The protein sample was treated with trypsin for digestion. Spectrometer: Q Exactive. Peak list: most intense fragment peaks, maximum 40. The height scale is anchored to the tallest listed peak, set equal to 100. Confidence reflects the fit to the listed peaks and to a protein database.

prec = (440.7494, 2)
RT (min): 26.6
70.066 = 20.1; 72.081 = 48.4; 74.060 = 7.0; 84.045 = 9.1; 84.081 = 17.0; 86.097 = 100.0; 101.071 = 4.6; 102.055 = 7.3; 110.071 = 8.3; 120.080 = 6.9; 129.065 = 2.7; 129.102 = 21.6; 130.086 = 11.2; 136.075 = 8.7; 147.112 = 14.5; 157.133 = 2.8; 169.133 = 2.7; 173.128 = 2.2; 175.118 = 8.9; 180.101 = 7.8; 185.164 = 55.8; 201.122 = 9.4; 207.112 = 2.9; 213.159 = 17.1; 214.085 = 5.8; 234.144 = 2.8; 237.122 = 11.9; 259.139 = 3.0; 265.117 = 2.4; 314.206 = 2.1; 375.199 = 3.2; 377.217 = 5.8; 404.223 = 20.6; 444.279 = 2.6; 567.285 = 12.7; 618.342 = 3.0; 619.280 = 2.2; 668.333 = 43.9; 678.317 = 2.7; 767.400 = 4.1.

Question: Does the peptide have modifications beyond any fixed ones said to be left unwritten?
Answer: No, there is none to report.

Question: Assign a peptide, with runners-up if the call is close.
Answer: LVTYGATR, very strong, 99%

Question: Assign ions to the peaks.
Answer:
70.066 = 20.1 none; 72.081 = 48.4 V immonium; 74.060 = 7.0 T immonium; 84.045 = 9.1 none; 84.081 = 17.0 none; 86.097 = 100.0 L/I immonium; 101.071 = 4.6 GA-28 internal; 102.055 = 7.3 none; 110.071 = 8.3 none; 120.080 = 6.9 none; 129.065 = 2.7 GA internal; 129.102 = 21.6 none; 130.086 = 11.2 none; 136.075 = 8.7 Y immonium; 147.112 = 14.5 none; 157.133 = 2.8 none; 169.133 = 2.7 none; 173.128 = 2.2 VT-28 internal; 175.118 = 8.9 y1; 180.101 = 7.8 none; 185.164 = 55.8 a2; 201.122 = 9.4 VT internal; 207.112 = 2.9 none; 213.159 = 17.1 b2; 214.085 = 5.8 none; 234.144 = 2.8 none; 237.122 = 11.9 TY-28 internal; 259.139 = 3.0 y2-17; 265.117 = 2.4 TY internal; 314.206 = 2.1 b3; 375.199 = 3.2 y7-18^2+; 377.217 = 5.8 none; 404.223 = 20.6 y4; 444.279 = 2.6 none; 567.285 = 12.7 y5; 618.342 = 3.0 none; 619.280 = 2.2 none; 668.333 = 43.9 y6; 678.317 = 2.7 none; 767.400 = 4.1 y7.

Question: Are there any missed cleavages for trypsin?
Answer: None present.